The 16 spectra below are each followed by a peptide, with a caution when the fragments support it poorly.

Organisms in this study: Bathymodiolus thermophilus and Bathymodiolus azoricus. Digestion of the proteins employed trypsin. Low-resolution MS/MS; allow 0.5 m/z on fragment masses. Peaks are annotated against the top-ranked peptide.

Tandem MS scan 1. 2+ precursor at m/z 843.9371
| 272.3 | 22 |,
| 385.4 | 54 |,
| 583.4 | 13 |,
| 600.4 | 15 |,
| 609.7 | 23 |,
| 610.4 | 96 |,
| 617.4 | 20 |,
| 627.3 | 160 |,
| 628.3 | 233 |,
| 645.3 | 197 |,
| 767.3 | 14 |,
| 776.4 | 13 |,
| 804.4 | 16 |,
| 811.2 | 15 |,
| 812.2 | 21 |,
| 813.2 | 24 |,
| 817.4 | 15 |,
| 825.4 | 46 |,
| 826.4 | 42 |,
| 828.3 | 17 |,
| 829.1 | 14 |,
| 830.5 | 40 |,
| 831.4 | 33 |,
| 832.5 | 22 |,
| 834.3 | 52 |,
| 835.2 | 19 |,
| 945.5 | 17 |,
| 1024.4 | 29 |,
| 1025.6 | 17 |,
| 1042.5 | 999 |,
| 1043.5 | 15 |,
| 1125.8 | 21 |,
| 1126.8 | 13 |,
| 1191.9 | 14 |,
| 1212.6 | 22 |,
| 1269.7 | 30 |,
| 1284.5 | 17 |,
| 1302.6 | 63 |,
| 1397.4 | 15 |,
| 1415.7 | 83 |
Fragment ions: 272.3 (y2); 385.4 (y3); 627.3 (y5-H2O or b7-H2O); 628.3 (b7-NH3 or y5-NH3); 645.3 (b7); 830.5 (y7); 1024.4 (b11-H2O); 1025.6 (b11-H2O iso1); 1042.5 (y9); 1043.5 (y9 iso1); 1212.6 (y11); 1269.7 (y12); 1284.5 (b13-H2O); 1302.6 (b13); 1415.7 (b14)
Peptide candidates:
  ATNMGGIPN(deam)GQFILPR (0.40)

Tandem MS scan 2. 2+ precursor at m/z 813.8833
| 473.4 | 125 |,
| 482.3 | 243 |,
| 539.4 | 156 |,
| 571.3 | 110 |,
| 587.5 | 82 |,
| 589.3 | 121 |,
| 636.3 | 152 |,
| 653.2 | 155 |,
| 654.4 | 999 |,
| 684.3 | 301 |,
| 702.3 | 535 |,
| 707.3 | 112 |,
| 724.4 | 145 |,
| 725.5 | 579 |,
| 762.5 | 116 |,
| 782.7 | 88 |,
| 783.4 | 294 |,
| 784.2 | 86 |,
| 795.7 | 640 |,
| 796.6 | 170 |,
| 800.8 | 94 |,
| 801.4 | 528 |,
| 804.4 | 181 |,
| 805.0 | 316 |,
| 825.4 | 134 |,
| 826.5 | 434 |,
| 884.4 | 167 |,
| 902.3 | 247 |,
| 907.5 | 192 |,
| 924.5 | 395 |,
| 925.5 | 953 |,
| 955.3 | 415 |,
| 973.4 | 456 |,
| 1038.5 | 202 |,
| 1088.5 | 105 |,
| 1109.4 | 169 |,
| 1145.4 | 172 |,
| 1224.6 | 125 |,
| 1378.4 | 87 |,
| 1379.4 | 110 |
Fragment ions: 482.3 (y4); 539.4 (y5); 571.3 (b6-H2O); 589.3 (b6); 636.3 (y6-H2O); 654.4 (y6); 684.3 (b7-H2O); 702.3 (b7); 707.3 (y7-H2O); 725.5 (y7); 783.4 (b8-H2O); 784.2 (b8-H2O iso1); 801.4 (b8); 805.0 (p-H2O(2+)); 826.5 (y8); 884.4 (b9-H2O); 902.3 (b9); 907.5 (y9-H2O); 925.5 (y9); 973.4 (b10); 1038.5 (y10); 1088.5 (b11); 1109.4 (y11); 1145.4 (b12); 1224.6 (y12); 1379.4 (b14)
Peptide candidates:
  TSDVDAIVTAN(deam)GSM(ox)TK (0.98)
Explained intensity: 74%

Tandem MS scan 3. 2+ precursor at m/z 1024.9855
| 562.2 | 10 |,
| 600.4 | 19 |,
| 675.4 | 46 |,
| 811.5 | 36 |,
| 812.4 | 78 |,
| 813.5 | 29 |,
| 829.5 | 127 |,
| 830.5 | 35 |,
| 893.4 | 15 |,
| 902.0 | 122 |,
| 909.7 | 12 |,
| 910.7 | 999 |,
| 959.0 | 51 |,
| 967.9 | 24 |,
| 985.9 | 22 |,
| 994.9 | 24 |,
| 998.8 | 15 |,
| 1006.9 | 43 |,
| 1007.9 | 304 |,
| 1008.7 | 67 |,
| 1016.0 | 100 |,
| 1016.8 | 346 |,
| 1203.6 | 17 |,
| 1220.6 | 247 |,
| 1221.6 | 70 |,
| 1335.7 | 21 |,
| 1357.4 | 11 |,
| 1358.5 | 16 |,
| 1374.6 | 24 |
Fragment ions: 675.4 (y6); 811.5 (b8-H2O); 812.4 (b8-NH3); 813.5 (b8-NH3 iso1); 829.5 (b8); 830.5 (b8 iso1); 910.7 (y17(2+)); 959.0 (y18-H2O(2+)); 967.9 (y18(2+)); 1016.0 (p-H2O(2+)); 1203.6 (y11-NH3); 1220.6 (y11); 1221.6 (y11 iso1); 1335.7 (y12); 1374.6 (b13)
Peptide candidates:
  NN(deam)GATRVDSNNTELSSNVR (0.90)
Explained intensity: 65%

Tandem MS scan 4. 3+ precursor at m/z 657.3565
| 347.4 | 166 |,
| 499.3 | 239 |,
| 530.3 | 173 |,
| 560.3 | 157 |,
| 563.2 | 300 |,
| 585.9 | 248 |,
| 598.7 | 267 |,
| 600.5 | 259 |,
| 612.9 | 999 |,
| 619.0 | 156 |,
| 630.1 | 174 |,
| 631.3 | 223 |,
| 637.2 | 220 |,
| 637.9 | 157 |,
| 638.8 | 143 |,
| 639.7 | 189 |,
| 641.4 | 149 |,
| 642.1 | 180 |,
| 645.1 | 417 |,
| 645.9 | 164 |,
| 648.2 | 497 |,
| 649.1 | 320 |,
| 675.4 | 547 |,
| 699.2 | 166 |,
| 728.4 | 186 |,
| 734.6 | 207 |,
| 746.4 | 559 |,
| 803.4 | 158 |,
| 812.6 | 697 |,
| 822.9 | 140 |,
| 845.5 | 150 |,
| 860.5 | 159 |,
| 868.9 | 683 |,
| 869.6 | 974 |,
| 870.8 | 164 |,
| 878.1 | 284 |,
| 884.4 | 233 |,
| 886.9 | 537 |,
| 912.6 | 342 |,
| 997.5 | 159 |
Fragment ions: 347.4 (y3); 499.3 (b10(2+)); 560.3 (y6); 563.2 (b11(2+)); 600.5 (y12(2+)); 612.9 (b12(2+)); 648.2 (b13(2+)); 675.4 (y7); 728.4 (y8-H2O); 734.6 (b15(2+)); 746.4 (y8); 803.4 (b17-H2O(2+)); 812.6 (b17(2+)); 845.5 (y9); 868.9 (b18(2+)); 884.4 (b9); 886.9 (y18(2+)); 912.6 (b19(2+)); 997.5 (b10)
Peptide candidates:
  VVAN(deam)GSNQIIQVADGGVLSK (0.70)
  VVANGSN(deam)QIIQVADGGVLSK (0.15)
  VVANGSNQ(deam)IIQVADGGVLSK (0.05)
Same sequence; the site is what is uncertain.

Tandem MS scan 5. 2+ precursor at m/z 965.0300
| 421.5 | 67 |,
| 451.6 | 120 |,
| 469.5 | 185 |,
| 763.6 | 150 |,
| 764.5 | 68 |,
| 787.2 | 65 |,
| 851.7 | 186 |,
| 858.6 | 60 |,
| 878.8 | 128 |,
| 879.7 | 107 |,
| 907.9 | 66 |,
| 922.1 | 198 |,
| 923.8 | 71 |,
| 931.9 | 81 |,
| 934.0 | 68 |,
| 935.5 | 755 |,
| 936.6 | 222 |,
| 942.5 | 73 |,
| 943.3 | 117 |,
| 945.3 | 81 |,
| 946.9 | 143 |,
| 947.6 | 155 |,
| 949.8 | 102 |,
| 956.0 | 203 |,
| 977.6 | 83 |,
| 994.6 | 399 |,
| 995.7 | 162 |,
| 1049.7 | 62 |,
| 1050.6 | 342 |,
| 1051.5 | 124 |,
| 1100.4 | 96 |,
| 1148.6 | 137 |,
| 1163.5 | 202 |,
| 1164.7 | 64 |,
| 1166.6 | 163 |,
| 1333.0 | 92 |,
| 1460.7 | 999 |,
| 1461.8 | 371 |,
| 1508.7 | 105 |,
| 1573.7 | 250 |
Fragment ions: 421.5 (y3); 469.5 (b4); 763.6 (y6); 764.5 (y6 iso1); 851.7 (y15(2+) or a8); 907.9 (y16(2+)); 935.5 (y8); 936.6 (y8 iso1); 956.0 (p-H2O(2+)); 977.6 (b9-NH3); 994.6 (b9); 995.7 (b9 iso1); 1050.6 (y9); 1148.6 (b11-H2O); 1163.5 (y10); 1164.7 (y10 iso1); 1166.6 (b11); 1460.7 (y13); 1461.8 (y13 iso1); 1508.7 (b14); 1573.7 (y14)
Peptide candidates:
  NLKLPSLLN(deam)GDQVDFVR (0.99)
Explained intensity: 73%

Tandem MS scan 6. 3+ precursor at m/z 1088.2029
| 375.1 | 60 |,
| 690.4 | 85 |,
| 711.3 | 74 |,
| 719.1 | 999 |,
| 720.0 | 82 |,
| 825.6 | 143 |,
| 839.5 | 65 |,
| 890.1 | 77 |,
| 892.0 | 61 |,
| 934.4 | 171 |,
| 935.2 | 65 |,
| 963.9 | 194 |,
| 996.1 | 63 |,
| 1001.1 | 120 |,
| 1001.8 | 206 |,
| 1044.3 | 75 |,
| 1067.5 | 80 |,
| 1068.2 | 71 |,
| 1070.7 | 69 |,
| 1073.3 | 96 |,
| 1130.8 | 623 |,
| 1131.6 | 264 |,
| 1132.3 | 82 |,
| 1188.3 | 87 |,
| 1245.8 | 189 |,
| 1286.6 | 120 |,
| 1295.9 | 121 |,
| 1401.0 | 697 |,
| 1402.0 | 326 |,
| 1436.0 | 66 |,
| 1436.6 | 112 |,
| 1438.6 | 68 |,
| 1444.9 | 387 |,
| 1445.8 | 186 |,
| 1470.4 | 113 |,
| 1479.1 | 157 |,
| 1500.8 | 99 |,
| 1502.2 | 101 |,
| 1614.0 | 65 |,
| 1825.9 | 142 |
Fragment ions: 375.1 (b3); 690.4 (y6); 719.1 (y12(2+)); 825.6 (y14(2+)); 963.9 (y26(3+)); 1044.3 (y28-H2O(3+)); 1130.8 (y20(2+)); 1245.8 (y22(2+)); 1295.9 (y23(2+)); 1401.0 (y25(2+)); 1436.0 (y26-H2O(2+)); 1444.9 (y26(2+)); 1470.4 (b27-H2O(2+)); 1479.1 (b27(2+)); 1500.8 (b14); 1614.0 (b15); 1825.9 (b17)
Peptide candidates:
  NFLSPITTKPWGSAIPDFRN(deam)EAEPSAEMR (0.80)

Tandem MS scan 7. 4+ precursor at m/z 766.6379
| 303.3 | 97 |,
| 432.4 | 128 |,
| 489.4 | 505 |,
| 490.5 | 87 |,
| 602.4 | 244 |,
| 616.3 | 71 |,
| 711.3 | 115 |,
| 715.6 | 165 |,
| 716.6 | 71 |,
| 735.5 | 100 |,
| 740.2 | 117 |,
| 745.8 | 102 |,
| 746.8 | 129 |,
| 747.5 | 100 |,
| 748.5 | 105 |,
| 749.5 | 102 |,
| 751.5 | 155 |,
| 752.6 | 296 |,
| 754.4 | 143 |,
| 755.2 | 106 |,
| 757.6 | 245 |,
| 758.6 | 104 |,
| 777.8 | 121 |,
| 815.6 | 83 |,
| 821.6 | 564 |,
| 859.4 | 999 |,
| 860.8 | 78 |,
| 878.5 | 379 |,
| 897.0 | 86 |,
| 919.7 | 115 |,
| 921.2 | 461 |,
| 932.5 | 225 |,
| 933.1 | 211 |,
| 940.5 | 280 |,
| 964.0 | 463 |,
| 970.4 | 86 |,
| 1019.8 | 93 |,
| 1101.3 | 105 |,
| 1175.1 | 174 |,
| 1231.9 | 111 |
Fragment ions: 303.3 (y3); 432.4 (y4); 489.4 (y5); 490.5 (y5 iso1); 602.4 (y6); 711.3 (b21(3+)); 715.6 (y7); 716.6 (y7 iso1); 746.8 (b14(2+)); 821.6 (b24(3+)); 859.4 (b25(3+)); 878.5 (b26(3+)); 897.0 (b17(2+)); 921.2 (b27(3+)); 932.5 (b18(2+)); 940.5 (b28(3+)); 964.0 (b29(3+)); 970.4 (b9-H2O); 1175.1 (b23(2+)); 1231.9 (b24(2+))
Peptide candidates:
  IAYN(deam)GHETTGGFKNSTLAPLGSMLIGEGAR (0.70)
  IAYNGHETTGGFKN(deam)STLAPLGSMLIGEGAR (0.15)
Same sequence; the site is what is uncertain.

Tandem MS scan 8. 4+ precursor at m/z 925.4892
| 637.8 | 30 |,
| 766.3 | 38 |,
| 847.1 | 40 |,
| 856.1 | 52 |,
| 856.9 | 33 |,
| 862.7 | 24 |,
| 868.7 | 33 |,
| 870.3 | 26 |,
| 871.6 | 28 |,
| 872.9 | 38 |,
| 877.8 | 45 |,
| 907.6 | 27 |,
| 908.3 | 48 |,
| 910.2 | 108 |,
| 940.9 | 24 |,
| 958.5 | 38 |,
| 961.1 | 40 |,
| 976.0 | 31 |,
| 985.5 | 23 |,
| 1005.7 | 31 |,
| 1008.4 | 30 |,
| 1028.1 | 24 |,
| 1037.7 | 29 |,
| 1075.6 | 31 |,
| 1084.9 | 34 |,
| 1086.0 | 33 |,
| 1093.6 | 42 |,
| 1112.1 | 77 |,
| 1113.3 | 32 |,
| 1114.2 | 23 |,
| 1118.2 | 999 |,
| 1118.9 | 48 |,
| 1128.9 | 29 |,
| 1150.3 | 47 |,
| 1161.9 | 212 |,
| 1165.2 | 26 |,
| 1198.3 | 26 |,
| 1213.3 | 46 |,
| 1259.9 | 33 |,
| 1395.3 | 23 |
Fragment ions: 1028.1 (b21(2+)); 1118.2 (y34(3+)); 1161.9 (y35(3+)); 1213.3 (b24(2+))
Peptide candidates:
  NTMPAGIAGADDEKASGIELIITRPLGGAQLTANFGK with an M+1 precursor (0.55)
  NTMPAGIAGADDEKASGIELIITRPLGGAQLTAN(deam)FGK (0.10)

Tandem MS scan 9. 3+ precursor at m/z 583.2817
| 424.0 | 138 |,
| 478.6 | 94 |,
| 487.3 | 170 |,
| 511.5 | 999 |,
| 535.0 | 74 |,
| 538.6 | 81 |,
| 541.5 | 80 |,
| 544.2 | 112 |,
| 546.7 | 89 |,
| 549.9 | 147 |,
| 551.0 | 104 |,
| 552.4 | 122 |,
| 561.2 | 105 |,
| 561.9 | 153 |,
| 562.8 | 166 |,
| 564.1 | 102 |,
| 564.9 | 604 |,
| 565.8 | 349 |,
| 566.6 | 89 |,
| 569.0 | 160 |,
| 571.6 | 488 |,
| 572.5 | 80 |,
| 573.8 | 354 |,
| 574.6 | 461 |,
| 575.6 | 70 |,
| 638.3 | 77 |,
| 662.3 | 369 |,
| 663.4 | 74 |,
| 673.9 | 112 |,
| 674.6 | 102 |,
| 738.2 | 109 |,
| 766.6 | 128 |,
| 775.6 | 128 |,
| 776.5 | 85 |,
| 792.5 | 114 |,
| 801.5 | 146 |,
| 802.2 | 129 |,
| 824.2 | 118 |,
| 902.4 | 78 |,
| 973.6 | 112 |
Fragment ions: 424.0 (y7(2+)); 487.3 (b10(2+)); 511.5 (y14(3+)); 549.9 (y15(3+)); 573.8 (y10(2+)); 638.3 (y11(2+)); 662.3 (y5); 663.4 (y5 iso1); 673.9 (y12(2+)); 738.2 (y13(2+)); 766.6 (y14(2+)); 775.6 (y6); 792.5 (b15-H2O(2+)); 801.5 (b15(2+)); 824.2 (y15(2+)); 902.4 (b9); 973.6 (b10)
Peptide candidates:
  TN(deam)GKAEGNEAISHYQK (0.95)
Explained intensity: 46%

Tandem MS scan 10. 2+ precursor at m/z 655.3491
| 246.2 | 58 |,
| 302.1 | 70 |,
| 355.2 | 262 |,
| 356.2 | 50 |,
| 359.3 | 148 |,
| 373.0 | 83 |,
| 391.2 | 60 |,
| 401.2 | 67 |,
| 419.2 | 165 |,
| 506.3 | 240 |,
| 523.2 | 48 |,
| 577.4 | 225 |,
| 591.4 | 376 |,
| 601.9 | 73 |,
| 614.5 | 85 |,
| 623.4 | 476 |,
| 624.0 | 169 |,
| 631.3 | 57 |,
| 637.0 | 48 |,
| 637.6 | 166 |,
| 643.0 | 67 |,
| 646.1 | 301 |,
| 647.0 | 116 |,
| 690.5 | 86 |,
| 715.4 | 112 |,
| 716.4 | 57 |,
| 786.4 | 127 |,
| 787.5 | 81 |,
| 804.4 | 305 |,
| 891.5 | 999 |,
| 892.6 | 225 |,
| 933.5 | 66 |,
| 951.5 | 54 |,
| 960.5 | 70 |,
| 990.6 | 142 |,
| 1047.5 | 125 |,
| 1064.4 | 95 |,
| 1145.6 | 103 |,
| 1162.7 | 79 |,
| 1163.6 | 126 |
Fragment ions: 246.2 (y2); 302.1 (b3-H2O); 359.3 (y3); 391.2 (a4); 401.2 (b4-H2O); 419.2 (b4); 506.3 (y4); 577.4 (y5); 646.1 (p-H2O(2+)); 690.5 (y6); 715.4 (b7-H2O); 786.4 (b8-H2O); 804.4 (b8 or y7); 891.5 (y8); 892.6 (y8 iso1); 933.5 (b9-H2O); 951.5 (b9); 990.6 (y9); 1047.5 (y10 or b10-NH3); 1064.4 (b10); 1145.6 (b11-H2O); 1162.7 (y11); 1163.6 (b11)
Peptide candidates:
  M(ox)N(deam)GVSNIAFLVK (0.99)
Explained intensity: 64%

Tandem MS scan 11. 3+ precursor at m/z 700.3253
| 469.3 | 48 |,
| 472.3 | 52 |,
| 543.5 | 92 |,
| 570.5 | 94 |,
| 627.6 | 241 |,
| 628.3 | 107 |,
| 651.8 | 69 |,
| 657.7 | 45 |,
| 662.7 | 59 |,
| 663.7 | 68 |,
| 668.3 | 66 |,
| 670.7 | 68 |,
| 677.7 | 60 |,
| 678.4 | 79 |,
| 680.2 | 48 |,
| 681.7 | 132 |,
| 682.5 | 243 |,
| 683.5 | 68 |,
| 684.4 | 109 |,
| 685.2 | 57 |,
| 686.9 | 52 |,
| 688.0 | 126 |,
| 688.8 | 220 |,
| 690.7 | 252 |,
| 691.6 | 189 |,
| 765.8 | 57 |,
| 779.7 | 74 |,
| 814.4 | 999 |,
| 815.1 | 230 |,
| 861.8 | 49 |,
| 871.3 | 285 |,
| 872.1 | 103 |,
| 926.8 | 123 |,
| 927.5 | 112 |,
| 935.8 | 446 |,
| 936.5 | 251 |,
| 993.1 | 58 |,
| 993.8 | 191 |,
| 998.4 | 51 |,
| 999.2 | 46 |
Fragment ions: 469.3 (y8(2+)); 472.3 (b4); 543.5 (y14(3+)); 570.5 (y10(2+)); 627.6 (y11(2+)); 684.4 (y12(2+)); 814.4 (y14(2+)); 871.3 (y15(2+)); 935.8 (y16(2+)); 993.8 (y17(2+))
Peptide candidates:
  LDENPYIDSN(deam)GDVNKNYK (0.65)
  LDENPYIDSNGDVNKN(deam)YK (0.15)
  LDENPYIDSNGDVN(deam)KNYK (0.10)
Same sequence; the site is what is uncertain.

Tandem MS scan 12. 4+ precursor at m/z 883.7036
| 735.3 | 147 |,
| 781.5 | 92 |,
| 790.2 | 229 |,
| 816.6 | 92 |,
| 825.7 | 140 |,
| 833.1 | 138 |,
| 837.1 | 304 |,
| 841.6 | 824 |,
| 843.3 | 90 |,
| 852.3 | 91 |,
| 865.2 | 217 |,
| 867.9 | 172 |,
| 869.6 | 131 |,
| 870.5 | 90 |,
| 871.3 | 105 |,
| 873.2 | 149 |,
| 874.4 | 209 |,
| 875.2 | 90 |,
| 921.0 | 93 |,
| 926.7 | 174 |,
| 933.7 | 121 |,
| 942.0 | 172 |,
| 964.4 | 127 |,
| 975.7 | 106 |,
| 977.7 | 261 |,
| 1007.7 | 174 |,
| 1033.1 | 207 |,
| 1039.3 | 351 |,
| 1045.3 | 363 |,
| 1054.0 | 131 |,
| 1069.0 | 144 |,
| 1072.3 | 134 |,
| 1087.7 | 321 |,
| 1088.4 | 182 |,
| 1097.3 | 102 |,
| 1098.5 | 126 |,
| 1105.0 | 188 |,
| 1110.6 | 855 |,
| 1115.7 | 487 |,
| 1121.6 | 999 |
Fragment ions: 781.5 (y7); 790.2 (b15(2+)); 825.7 (b16(2+)); 942.0 (y17(2+)); 977.7 (y18(2+)); 1045.3 (y28(3+)); 1087.7 (y30(3+)); 1110.6 (b31(3+)); 1121.6 (y31(3+))
Peptide candidates:
  GITGALELHLDKTNDAIADDEKNNTTLIHVN(deam)GK (0.45)
  GITGALELHLDKTNDAIADDEKN(deam)NTTLIHVNGK (0.05)
Same sequence; the site is what is uncertain.

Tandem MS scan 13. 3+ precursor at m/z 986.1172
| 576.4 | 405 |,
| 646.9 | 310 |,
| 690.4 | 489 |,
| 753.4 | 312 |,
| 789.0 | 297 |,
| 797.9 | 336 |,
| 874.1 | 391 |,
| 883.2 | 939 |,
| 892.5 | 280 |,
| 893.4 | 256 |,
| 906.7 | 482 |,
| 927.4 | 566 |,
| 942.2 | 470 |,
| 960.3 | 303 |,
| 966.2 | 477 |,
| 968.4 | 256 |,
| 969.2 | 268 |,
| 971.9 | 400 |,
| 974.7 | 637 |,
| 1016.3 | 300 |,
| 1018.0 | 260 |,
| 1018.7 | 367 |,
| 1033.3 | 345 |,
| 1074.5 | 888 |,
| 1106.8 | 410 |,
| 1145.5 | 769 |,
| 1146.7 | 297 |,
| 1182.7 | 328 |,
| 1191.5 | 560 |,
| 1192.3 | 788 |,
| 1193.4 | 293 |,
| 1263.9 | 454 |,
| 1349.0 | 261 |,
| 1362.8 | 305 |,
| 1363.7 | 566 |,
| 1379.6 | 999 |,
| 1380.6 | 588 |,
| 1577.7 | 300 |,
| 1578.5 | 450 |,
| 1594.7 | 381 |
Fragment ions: 690.4 (y13(2+)); 753.4 (y7); 797.9 (y16(2+)); 883.2 (y18(2+)); 892.5 (b8); 906.7 (b19(2+)); 927.4 (y9); 942.2 (b20(2+)); 969.2 (y20(2+)); 1033.3 (y22(2+)); 1074.5 (y10); 1106.8 (y23(2+)); 1145.5 (y11); 1146.7 (y11 iso1); 1191.5 (y25(2+)); 1379.6 (y13); 1380.6 (y13 iso1); 1577.7 (b17); 1594.7 (y16)
Peptide candidates:
  MM(ox)T(-h2o)VNGLFGAGDAVGGTPHAFSSGSFTEGR (0.20)
  M(ox)MT(-h2o)VNGLFGAGDAVGGTPHAFSSGSFTEGR (0.15)
Same sequence; the site is what is uncertain.

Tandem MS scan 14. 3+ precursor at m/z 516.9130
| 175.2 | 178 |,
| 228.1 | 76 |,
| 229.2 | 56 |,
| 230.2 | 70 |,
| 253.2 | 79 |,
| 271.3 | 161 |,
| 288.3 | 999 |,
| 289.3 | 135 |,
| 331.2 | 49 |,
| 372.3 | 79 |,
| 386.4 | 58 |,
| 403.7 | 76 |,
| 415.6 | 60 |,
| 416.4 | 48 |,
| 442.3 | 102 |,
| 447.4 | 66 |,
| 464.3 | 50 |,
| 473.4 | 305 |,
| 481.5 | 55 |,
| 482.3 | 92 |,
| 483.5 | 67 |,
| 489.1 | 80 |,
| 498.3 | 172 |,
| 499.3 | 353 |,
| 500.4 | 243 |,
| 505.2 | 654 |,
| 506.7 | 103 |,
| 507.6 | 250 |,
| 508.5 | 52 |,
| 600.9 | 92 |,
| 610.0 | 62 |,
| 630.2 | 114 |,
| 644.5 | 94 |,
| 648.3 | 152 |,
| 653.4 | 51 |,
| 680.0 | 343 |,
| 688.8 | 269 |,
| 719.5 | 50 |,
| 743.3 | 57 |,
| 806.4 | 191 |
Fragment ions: 331.2 (b4); 372.3 (b9(2+)); 403.7 (y8(2+)); 415.6 (b10(2+)); 442.3 (b11-H2O(2+)); 447.4 (y4); 499.3 (b12-H2O(2+)); 600.9 (y13-H2O(2+)); 610.0 (y13(2+)); 630.2 (b8); 644.5 (y14-H2O(2+)); 648.3 (y6); 653.4 (y14(2+)); 680.0 (y15-H2O(2+)); 688.8 (y15(2+)); 719.5 (y7); 743.3 (b9); 806.4 (y8)
Peptide candidates:
  ATASGGNALSANSQN(deam)GK (0.85)
  ATASGGNALSAN(deam)SQNGK (0.10)
  ATASGGNALSANSQ(deam)NGK (0.05)
Same sequence; the site is what is uncertain.
Explained intensity: 36%

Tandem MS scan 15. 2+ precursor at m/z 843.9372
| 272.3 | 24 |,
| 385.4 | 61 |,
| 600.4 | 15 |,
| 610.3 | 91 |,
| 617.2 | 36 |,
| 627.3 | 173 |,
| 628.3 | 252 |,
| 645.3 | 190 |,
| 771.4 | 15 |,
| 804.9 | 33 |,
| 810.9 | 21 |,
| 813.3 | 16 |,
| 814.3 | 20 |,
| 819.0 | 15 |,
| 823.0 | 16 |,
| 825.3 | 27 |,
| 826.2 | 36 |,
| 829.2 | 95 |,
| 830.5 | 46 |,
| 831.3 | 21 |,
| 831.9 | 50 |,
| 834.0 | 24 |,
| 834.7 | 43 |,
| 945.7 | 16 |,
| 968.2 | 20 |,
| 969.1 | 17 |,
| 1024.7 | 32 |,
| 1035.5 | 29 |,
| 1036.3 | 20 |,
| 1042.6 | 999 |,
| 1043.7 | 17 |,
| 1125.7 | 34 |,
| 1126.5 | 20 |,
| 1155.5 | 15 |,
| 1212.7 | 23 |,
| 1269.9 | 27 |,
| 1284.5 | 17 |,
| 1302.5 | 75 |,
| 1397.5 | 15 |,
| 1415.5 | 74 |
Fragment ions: 272.3 (y2); 385.4 (y3); 617.2 (a7); 627.3 (b7-H2O); 628.3 (b7-NH3); 645.3 (b7 or y5); 830.5 (y7); 1042.6 (y9); 1043.7 (y9 iso1); 1212.7 (y11); 1269.9 (y12); 1302.5 (b13); 1415.5 (b14)
Peptide candidates:
  ATNMGGIPN(deam)GQFILPR (0.90)
Explained intensity: 72%

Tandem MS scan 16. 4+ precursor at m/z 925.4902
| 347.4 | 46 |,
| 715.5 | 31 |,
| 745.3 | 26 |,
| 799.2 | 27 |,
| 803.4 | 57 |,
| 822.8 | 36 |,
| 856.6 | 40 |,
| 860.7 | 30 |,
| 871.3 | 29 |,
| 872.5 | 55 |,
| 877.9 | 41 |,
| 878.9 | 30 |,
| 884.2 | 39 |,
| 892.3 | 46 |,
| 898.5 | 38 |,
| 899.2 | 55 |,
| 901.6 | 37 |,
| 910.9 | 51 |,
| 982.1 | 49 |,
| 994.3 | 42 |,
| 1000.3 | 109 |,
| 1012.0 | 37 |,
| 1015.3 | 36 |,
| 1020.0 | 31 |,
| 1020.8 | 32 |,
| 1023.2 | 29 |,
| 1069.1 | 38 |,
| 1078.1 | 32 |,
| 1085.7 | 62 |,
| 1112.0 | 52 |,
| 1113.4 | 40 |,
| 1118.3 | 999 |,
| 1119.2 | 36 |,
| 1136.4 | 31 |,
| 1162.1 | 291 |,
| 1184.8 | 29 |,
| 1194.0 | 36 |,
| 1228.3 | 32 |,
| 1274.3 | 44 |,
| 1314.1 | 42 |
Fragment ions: 715.5 (y14(2+)); 1000.3 (y19(2+)); 1118.3 (y34(3+)); 1228.3 (y24(2+))
Peptide candidates:
  NTMPAGIAGADDEKASGIELIITRPLGGAQLTANFGK with an M+1 precursor (0.75)
  NTMPAGIAGADDEKASGIELIITRPLGGAQLTAN(deam)FGK (0.05)
The extra dalton could be deamidation or an isotope peak.